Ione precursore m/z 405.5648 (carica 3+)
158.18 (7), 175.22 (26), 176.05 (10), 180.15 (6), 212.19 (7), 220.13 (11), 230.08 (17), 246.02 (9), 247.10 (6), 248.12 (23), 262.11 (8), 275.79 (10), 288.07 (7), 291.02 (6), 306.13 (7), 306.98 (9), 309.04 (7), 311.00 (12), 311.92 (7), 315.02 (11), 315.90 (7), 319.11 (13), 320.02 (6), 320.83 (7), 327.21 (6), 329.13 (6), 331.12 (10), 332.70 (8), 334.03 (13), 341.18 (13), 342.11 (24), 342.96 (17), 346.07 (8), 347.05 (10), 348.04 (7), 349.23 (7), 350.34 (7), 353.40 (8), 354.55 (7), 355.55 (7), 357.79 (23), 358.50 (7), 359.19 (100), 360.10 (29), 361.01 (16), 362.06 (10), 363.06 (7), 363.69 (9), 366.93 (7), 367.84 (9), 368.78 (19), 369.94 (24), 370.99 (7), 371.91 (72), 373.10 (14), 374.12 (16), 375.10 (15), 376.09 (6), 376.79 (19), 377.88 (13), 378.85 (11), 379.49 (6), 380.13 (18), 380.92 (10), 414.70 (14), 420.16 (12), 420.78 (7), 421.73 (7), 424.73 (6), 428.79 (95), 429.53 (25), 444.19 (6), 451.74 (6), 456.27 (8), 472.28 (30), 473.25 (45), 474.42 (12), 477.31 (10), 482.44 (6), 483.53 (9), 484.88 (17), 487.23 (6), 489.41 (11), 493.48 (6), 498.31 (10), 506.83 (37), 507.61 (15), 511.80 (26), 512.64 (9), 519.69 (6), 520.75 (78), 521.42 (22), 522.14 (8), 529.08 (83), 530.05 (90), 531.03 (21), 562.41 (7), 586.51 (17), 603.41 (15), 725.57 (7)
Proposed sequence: (tmt)-ELNRNPSR
How sure: confident
Modifications: a TMT 6/10/11-plex tag on the N-terminus | Monoisotopic mass: 1213.6730 Da | Matched intensity: 30% | Cleavages seen: 4 of 7 | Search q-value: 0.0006 | Order taken from the database: E1-L2, N3-R4, N5-P6
Assignments: y3+ or b1+ = 359.19; y7++ or b5++ = 428.79; b7++ = 520.75; b4++ = 371.91; y4+ = 473.25; b2+ = 472.28; y1+ = 175.22; y3-H2O+ = 341.18; y4+ isotope = 474.42; b6++ = 477.31; y2+ = 262.11

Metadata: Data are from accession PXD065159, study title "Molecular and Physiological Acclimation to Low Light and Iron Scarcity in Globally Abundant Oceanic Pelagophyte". The sample comes from Pelagomonas calceolata. Proteins were digested with trypsin. For these measurements the instrument was LTQ Orbitrap Velos and fragmentation was done by CID. MS2 resolution: low (0.5 m/z tolerance).